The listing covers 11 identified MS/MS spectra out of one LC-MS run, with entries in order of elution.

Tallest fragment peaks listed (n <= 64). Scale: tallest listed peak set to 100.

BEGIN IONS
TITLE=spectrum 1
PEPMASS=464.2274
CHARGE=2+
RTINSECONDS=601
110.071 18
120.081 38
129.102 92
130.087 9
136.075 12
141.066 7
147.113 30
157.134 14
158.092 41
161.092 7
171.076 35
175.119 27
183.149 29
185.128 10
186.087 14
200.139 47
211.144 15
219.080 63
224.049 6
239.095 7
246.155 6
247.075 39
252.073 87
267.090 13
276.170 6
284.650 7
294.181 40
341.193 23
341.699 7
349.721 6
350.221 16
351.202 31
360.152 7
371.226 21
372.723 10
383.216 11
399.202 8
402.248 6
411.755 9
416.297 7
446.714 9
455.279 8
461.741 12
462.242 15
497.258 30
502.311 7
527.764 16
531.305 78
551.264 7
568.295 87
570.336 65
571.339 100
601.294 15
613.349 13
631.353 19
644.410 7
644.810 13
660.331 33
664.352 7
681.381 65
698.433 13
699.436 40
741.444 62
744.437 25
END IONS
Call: DMLANHAR - firm, 99%
Elemental formula: C37H62N14O12S; Share of listed intensity explained: 27%; Bonds covered: 6 of 7; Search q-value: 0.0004; Protein: Uncharacterized protein (Amuc_2112, B2UPP3); Order taken from the database: D1-M2
Fragment annotation:
110.071 imm. H
158.092 y1-NH3
175.119 y1
219.080 a2
246.155 y2
247.075 b2
284.650 y5 2+
341.193 y6 2+
383.216 y3
497.258 y4
551.264 y5-NH3
568.295 y5
664.352 y6-NH3
681.381 y6

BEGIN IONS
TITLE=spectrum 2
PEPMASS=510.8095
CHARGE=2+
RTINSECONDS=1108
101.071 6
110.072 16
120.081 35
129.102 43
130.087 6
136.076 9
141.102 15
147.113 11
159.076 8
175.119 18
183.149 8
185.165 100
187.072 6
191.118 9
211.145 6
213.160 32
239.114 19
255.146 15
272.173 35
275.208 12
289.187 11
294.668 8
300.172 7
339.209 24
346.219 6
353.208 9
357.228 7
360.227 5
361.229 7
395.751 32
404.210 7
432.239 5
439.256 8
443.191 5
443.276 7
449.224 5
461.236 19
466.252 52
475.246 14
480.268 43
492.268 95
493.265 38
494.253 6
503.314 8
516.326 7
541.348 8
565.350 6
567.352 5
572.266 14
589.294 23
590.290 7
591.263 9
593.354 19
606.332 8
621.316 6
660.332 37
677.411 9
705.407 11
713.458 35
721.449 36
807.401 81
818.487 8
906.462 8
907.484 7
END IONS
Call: LWKLPAHR - good, 95%
Elemental formula: C49H77N15O9; Share of listed intensity explained: 16%; Bonds covered: 4 of 7; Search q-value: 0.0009; Protein: SecDF P1 head subdomain domain-containing protein (Amuc_2142, B2UPS2); Order taken from the database: L1-W2, P5-H7
Fragment annotation:
110.072 imm. H
175.119 y1
272.173 a2
300.172 b2
346.219 b6-H2O 2+
361.229 y6 2+
480.268 y4
541.348 b4
593.354 y5
721.449 y6
Likely interfering peptide: RGTKYVIPIIDKK (3+, m/z 510.99): y1 147.113, y2 275.208, b4 443.276, b6 705.407, y6 713.458, b7 818.487

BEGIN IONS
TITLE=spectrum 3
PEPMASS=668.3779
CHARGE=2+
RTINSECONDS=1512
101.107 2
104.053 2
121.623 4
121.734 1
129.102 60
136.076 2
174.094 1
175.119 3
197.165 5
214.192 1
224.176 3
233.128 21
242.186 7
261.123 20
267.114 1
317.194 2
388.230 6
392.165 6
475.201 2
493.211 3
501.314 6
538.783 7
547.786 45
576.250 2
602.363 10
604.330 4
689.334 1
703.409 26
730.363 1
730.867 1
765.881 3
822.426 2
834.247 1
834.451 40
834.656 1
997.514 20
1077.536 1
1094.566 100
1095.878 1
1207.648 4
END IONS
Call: KIPYMTTIAAAR - firm, 99%
Elemental formula: C60H102N16O16S; Share of listed intensity explained: 79%; Bonds covered: 10 of 11; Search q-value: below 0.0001; Order taken from the database: none
Fragment annotation:
101.107 a1
104.053 imm. M
136.076 imm. Y
175.119 y1
214.192 a2
224.176 b2-H2O
233.128 internal-PY-CO
242.186 b2
261.123 internal-PY
317.194 y3
388.230 y4
392.165 internal-PYM
493.211 internal-PYMT
501.314 y5
538.783 y10-H2O 2+
547.786 y10 2+
602.363 y6
604.330 y11 2+
703.409 y7
834.451 y8
997.514 y9
1077.536 y10-NH3
1094.566 y10
1207.648 y11

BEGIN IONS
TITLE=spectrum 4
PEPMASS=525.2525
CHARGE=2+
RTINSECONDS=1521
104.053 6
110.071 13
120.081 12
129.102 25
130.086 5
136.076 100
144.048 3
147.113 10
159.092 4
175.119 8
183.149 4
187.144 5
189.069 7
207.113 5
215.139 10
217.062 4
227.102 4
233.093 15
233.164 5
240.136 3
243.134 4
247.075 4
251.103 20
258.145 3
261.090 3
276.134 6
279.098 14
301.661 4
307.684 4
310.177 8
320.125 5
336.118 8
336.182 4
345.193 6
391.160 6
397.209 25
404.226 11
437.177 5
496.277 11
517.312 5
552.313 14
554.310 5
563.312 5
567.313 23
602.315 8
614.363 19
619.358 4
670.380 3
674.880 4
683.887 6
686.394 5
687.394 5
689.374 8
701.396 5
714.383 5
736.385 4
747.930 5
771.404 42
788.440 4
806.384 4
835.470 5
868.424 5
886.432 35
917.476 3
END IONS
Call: YDGFAVSYK - firm, 99%
Elemental formula: C50H68N10O15; Share of listed intensity explained: 59%; Bonds covered: 8 of 8; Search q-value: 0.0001; Protein: Tetratricopeptide repeat protein (Amuc_0543, B2UP11); Order taken from the database: none
Fragment annotation:
120.081 imm. F
129.102 y1-H2O
130.086 y1-NH3
136.076 imm. Y
147.113 y1
240.136 internal-AVS-H2O
251.103 a2
258.145 internal-AVS
261.090 b2-H2O
276.134 internal-GFA
279.098 b2
310.177 y2
320.125 internal-DGF
336.118 b3
391.160 internal-DGFA
397.209 y3
496.277 y4
567.313 y5
714.383 y6
771.404 y7
868.424 y8-H2O
886.432 y8

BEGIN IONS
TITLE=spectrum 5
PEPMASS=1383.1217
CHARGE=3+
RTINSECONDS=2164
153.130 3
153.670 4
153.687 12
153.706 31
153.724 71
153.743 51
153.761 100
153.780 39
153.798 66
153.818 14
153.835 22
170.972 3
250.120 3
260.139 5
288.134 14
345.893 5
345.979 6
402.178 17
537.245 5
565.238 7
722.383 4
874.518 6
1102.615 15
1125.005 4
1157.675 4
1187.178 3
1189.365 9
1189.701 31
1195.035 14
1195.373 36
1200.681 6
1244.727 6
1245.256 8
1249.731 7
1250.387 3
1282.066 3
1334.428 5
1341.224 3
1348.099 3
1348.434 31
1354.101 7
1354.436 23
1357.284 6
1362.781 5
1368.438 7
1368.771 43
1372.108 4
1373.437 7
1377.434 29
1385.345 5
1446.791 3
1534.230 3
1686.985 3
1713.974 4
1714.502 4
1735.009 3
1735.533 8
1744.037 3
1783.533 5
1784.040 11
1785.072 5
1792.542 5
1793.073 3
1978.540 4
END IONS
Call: TWNYPPPPVIIRPQPPPPRPVPPSPIPLPVKPSLYRS - good, 90%
Elemental formula: C200H308N50O46; Share of listed intensity explained: 17%; Bonds covered: 9 of 36; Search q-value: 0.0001; Protein: Uncharacterized protein (Amuc_1426, B2UKX5); Order taken from the database: T1-W2, P5-R12, P13-Q14, P15-R19, P20-V21, P22-S24, P25-K31, P32-S37
Fragment annotation:
260.139 a2
288.134 b2
402.178 b3
537.245 a4
565.238 b4
722.383 y6
874.518 y16 2+
1102.615 b19 2+
1187.178 y22-H2O 2+
1200.681 b21 2+
1244.727 y23 2+
1341.224 b24 2+
1357.284 y25 2+
1377.434 parent-NH3 3+
1735.009 y32-NH3 2+
1783.533 y33-NH3 2+
1784.040 y33-NH3 2+ iso1

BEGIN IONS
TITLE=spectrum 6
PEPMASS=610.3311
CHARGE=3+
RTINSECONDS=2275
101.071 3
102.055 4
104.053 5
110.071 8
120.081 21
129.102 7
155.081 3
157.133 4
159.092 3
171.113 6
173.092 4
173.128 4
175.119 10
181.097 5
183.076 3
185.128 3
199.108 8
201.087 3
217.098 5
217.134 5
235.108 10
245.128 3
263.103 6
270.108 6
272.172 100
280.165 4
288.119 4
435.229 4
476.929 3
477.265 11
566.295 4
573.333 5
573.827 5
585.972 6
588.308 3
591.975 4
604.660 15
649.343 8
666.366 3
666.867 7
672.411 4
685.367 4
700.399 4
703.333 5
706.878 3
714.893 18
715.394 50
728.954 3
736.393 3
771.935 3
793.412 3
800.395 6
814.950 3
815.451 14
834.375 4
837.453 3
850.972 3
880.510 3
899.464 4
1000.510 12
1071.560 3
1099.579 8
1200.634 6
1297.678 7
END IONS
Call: EASLPWKLMAELRER - firm, 99%
Elemental formula: C81H133N23O23S; Share of listed intensity explained: 14%; Bonds covered: 6 of 14; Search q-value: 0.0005; Protein: Redoxin domain protein (Amuc_0260, B2UMF4); Order taken from the database: E1-A2, W6-L12, R13-E14
Fragment annotation:
102.055 a1
104.053 imm. M
159.092 imm. W
173.092 a2
175.119 y1
183.076 b2-H2O
201.087 b2
270.108 b3-H2O
288.119 b3
666.366 y10 2+
685.367 b12 2+
714.893 y11 2+
814.950 y13 2+

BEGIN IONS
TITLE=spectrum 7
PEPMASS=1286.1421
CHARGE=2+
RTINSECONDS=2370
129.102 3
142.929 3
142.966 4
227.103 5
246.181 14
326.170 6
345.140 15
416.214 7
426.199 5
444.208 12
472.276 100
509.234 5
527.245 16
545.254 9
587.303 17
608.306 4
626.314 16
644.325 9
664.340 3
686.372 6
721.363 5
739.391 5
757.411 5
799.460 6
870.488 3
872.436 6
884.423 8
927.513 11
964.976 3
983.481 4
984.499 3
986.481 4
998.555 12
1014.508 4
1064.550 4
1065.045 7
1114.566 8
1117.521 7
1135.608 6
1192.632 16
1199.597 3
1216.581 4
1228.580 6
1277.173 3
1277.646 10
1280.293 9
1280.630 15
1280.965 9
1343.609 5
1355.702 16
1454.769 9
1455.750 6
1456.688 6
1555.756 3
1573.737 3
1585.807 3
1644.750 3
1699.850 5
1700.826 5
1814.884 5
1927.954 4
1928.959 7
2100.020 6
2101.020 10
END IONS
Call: TGADVTVLDNMVYGHAGALVDPEVK - firm, 99%
Elemental formula: C112H179N29O38S; Share of listed intensity explained: 77%; Bonds covered: 19 of 24; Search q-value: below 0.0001; Protein: UDP-glucose 4-epimerase (Amuc_1125, B2UR66); Order taken from the database: T1-D4, P22-E23, V24-K25
Fragment annotation:
129.102 y1-H2O
227.103 internal-PE
246.181 y2
326.170 internal-PEV
345.140 b4
416.214 a5
426.199 b5-H2O
444.208 b5
472.276 y4
527.245 b6-H2O
545.254 b6
587.303 y5
626.314 b7-H2O
644.325 b7
686.372 y6
739.391 b8-H2O
757.411 b8
799.460 y7
870.488 y8
872.436 b9
927.513 y9
986.481 b10
998.555 y10
1064.550 y20 2+
1065.045 y20 2+ iso1
1117.521 b11
1135.608 y11
1192.632 y12
1216.581 b12
1277.646 parent-NH3 2+
1355.702 y13
1454.769 y14
1573.737 b15
1585.807 y15
1644.750 b16
1699.850 y16
1814.884 y17
1927.954 y18
1928.959 y18 iso1
2100.020 b21
2101.020 b21 iso1

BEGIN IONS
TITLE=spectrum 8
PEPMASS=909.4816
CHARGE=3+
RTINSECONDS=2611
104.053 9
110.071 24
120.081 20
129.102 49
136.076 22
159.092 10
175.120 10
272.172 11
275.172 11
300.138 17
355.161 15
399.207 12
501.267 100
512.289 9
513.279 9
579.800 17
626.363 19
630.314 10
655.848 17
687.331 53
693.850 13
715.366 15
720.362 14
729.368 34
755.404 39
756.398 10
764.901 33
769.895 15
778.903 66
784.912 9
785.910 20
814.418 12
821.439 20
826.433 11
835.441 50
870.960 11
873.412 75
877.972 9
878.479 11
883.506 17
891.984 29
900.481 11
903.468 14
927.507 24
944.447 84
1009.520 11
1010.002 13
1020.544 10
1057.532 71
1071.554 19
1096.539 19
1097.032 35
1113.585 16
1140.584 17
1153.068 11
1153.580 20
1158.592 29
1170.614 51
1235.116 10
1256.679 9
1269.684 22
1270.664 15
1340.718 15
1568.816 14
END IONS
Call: VARGELEKGMSPMAVLLAWGEPEQK - good, 90%
Elemental formula: C120H196N32O36S2; Share of listed intensity explained: 75%; Bonds covered: 16 of 24; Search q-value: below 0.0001; Protein: Lipoprotein (Amuc_0897, B2UQJ5); Order taken from the database: V1-E5, G9-M10, P12-M13, P22-E23, Q24-K25
Fragment annotation:
104.053 imm. M
129.102 y1-H2O
159.092 imm. W
275.172 y2
300.138 internal-PMA
355.161 internal-PEQ
399.207 internal-PMAV
501.267 y4
512.289 internal-PMAVL
513.279 b5
579.800 b11 2+
626.363 b6
630.314 y5
687.331 y6
693.850 b13 2+
720.362 b14-H2O 2+
729.368 b14 2+
755.404 b7
769.895 b15-H2O 2+
778.903 b15 2+
784.912 y14 2+
826.433 b16-H2O 2+
835.441 b16 2+
873.412 y7
883.506 b8
891.984 b17 2+
903.468 parent-H2O 3+
927.507 b18 2+
944.447 y8
1020.544 b19 2+
1057.532 y9
1071.554 b10
1113.585 b21 2+
1140.584 b11-H2O
1153.580 y10-NH3
1158.592 b11
1170.614 y10
1269.684 y11
1340.718 y12
1568.816 y14

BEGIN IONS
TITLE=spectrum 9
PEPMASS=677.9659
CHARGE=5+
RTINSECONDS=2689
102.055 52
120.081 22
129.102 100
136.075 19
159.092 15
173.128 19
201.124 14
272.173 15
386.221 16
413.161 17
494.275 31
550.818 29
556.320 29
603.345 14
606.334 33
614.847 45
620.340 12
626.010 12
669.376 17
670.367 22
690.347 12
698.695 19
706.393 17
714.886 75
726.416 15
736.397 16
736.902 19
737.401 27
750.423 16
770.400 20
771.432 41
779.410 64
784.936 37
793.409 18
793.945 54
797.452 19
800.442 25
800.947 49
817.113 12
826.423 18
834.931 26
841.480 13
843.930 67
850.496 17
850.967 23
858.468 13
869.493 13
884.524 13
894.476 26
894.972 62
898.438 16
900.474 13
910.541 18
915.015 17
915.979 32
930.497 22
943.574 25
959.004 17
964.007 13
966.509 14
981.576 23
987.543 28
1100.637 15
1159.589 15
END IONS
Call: IKQINEALAKYGIGSIEEAEQLCLSKGINPR - good, 90%
Elemental formula: C148H249N41O47S; Share of listed intensity explained: 56%; Bonds covered: 17 of 30; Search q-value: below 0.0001; Protein: GGGtGRT protein (Amuc_1903, B2UNK1); Order taken from the database: I1-N5, K10-G14, A19-E20, L24-K26, G27-I28, P30-R31
Fragment annotation:
102.055 imm. E
136.075 imm. Y
173.128 internal-SI-CO
201.124 internal-SI
272.173 y2
386.221 y3
494.275 y9 2+
550.818 y10 2+
556.320 y5
606.334 y11-NH3 2+
614.847 y11 2+
670.367 y12-H2O 2+
714.886 y13 2+
726.416 b6
750.423 b14 2+
770.400 y14-H2O 2+
779.410 y14 2+
784.936 b15-H2O 2+
793.945 b15 2+
797.452 b7
800.442 b22 3+
834.931 y15-H2O 2+
841.480 b16-H2O 2+
843.930 y15 2+
850.496 b16 2+
884.524 y8
900.474 y16 2+
910.541 b8
915.015 b17 2+
930.497 y26 3+
981.576 b9
987.543 y9
1100.637 y10

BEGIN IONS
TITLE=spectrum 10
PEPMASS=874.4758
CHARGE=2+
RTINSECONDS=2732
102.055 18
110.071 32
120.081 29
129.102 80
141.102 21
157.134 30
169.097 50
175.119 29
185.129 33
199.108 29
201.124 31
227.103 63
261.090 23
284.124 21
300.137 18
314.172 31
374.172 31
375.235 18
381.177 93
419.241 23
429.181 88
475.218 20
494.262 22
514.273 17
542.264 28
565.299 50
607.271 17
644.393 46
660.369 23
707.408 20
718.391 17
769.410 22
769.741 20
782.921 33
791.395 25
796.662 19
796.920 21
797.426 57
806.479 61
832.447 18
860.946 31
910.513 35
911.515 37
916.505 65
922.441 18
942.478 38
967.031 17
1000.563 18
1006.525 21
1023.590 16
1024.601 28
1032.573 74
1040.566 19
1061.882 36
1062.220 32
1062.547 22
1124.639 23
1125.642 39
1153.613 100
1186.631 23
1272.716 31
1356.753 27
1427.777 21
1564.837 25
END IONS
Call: ALEYFTLIHAVDSLR - firm, 99%
Elemental formula: C81H126N20O23; Share of listed intensity explained: 19%; Bonds covered: 9 of 14; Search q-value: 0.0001; Protein: Pyridoxal phosphate homeostasis protein (Amuc_1763, B2UMM5); Order taken from the database: A1-L2, Y4-F5, A10-D12, S13-L14
Fragment annotation:
102.055 imm. E
110.071 imm. H
120.081 imm. F
157.134 a2
175.119 y1
185.129 b2
314.172 b3
375.235 y3
660.369 y6
797.426 y7
910.513 y8
911.515 y8 iso1
1023.590 y9
1124.639 y10
Likely interfering peptide: KLPPEAAVPEPPADIPAMEIPEFTPAVHAGLWENLPKPFR (5+, m/z 875.26): y3 419.241, y5 644.393, b7 707.408, b8 806.479, y8 1000.563, b10 1032.573, y9 1186.631, y12 1427.777, y13 1564.837

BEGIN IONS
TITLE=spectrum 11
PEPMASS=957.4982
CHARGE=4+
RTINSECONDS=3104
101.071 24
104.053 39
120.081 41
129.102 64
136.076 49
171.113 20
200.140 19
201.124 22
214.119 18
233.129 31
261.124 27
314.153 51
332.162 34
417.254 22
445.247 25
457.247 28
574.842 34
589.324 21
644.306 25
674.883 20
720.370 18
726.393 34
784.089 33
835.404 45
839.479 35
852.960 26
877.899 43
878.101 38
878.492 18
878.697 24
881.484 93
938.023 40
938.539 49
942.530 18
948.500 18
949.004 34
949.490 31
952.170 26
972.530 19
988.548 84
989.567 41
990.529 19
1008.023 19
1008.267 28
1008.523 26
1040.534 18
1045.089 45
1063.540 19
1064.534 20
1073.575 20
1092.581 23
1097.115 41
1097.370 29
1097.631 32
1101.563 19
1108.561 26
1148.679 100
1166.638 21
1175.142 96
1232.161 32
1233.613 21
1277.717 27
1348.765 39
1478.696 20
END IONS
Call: ISMIFQDPMTSLNPYLTIGEQVAEPLVIHEGAGKK - firm, 99%
Elemental formula: C172H276N42O52S2; Share of listed intensity explained: 64%; Bonds covered: 19 of 34; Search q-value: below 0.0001; Protein: Oligopeptide/dipeptide ABC transporter, ATPase subunit (Amuc_0320, B2UMV6); Order taken from the database: I1-S2, F5-Q6, P8-L12, P14-Y15, E20-V22, P25-L26, E30-K35
Fragment annotation:
101.071 imm. Q
104.053 imm. M
120.081 imm. F
129.102 y1-H2O
136.076 imm. Y
171.113 internal-IG
201.124 b2
233.129 internal-PY-CO
261.124 internal-PY
314.153 b3-H2O
332.162 b3
417.254 a4
445.247 b4
574.842 y11 2+
589.324 y6
644.306 internal-PMTSLN
674.883 y13 2+
720.370 b6
726.393 y7
835.404 b7
839.479 y8
852.960 y16 2+
881.484 y17 2+
938.023 y18 2+
938.539 y9
988.548 y19 2+
1045.089 y20 2+
1148.679 y11
1166.638 y22-NH3 2+
1175.142 y22 2+
1232.161 y23 2+
1277.717 y12
1348.765 y13
1478.696 b13

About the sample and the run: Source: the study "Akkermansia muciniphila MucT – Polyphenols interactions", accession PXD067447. Organism of origin: Akkermansia muciniphila ATCC BAA-835. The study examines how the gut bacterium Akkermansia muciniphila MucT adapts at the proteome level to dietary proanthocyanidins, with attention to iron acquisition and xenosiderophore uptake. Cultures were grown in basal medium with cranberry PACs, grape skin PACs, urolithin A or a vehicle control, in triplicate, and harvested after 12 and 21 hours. Sample details: strain: MucT (ATCC BAA-835); material: cells; medium: basal medium; treatment: vehicle control; time: 12 h. The peptides come from proteins digested with trypsin. These are HCD spectra acquired on Orbitrap Exploris 480.